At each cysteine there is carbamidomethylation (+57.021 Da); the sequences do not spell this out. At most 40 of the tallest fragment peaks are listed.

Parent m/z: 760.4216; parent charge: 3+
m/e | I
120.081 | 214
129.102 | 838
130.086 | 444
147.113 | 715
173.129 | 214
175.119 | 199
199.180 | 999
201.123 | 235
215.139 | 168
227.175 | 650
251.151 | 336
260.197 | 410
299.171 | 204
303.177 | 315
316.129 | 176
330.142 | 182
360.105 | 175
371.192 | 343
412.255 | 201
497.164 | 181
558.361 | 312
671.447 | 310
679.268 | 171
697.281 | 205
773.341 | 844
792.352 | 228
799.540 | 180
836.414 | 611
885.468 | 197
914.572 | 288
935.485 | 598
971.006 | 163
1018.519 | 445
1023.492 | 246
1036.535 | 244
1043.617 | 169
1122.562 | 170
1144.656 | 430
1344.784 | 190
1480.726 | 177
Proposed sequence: LILHDDEVTVTEDKINALIK
Confidence in the match: 99%
PTMs: none
Calculated mass: 2278.2420 Da
Mass error: +0.4 ppm
Cleavages seen: 12 of 19
Protein's organism: Homo sapiens
Peak labels: 129.102 is y1-H2O; 130.086 is y1-NH3; 147.113 is y1; 173.129 is int. VT-CO; 199.180 is a2; 201.123 is int. VT; 227.175 is b2; 251.151 is int. LH; 260.197 is y2; 299.171 is int. INA; 360.105 is int. DDE; 412.255 is int. INAL; 497.164 is int. HDDE; 558.361 is y5; 671.447 is y6; 799.540 is y7; 836.414 is b7; 914.572 is y8; 935.485 is b8; 1018.519 is b9-H2O; 1036.535 is b9; 1043.617 is y9; 1144.656 is y10; 1344.784 is y12; 1480.726 is b13

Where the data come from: The sample analysed here came from Homo sapiens. The sample: clinical group: histologically normal; time: fetal; material: liver; extract: basic reversed-phase peptide fractionation; method: basic reversed-phase fractionation, LTQ Orbitrap Elite; fraction: 20. The spectra were recorded with HCD fragmentation.